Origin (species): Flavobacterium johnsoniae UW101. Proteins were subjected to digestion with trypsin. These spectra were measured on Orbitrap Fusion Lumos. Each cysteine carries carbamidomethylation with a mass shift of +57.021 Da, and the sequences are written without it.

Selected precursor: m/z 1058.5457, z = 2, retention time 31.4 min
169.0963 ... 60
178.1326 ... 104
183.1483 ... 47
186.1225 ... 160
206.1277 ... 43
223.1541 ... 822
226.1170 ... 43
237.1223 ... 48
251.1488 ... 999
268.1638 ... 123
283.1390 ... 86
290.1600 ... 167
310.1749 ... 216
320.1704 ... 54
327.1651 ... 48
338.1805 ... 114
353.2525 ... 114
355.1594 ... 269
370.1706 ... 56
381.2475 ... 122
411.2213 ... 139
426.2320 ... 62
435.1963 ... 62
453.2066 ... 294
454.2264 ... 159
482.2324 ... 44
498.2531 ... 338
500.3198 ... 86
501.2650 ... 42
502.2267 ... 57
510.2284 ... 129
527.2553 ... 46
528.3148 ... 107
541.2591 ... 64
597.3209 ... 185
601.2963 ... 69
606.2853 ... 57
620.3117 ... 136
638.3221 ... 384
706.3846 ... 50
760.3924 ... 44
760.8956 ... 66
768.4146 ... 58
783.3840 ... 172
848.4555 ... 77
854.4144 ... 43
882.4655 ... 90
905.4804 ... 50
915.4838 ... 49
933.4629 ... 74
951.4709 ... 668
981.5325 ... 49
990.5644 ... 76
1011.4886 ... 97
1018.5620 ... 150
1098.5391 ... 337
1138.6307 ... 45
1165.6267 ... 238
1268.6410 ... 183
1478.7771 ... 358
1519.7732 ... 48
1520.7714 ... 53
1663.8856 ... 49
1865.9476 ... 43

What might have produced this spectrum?
1. HLSDGKPLGIFPAGEVSTYK (0.99)

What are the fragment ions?
internal PA: 169.0963
internal GK: 186.1225
a2: 223.1541
internal PAG: 226.1170
b2: 251.1488
internal PLG: 268.1638
y2: 310.1749
b3-H2O: 320.1704
b3: 338.1805
internal PAGE: 355.1594
internal PLGI: 381.2475
y3: 411.2213
b4-H2O: 435.1963
b4: 453.2066
internal PAGEV: 454.2264
a5: 482.2324
y4: 498.2531
b10-NH3++: 501.2650
b5: 510.2284
internal PLGIF: 528.3148
y10-NH3++: 541.2591
y5: 597.3209
b6-H2O: 620.3117
b6: 638.3221
b15++: 760.3924
b15++ M+1: 760.8956
y7: 783.3840
b8: 848.4555
y8: 854.4144
b9: 905.4804
y9-H2O: 933.4629
y9: 951.4709
a10: 990.5644
b10: 1018.5620
y10: 1098.5391
b11: 1165.6267
y12: 1268.6410
y14: 1478.7771
b15: 1519.7732
b15 M+1: 1520.7714
y16: 1663.8856
y18: 1865.9476

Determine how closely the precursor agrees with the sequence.
Calc. m/z 1058.5573, error -11.0 ppm.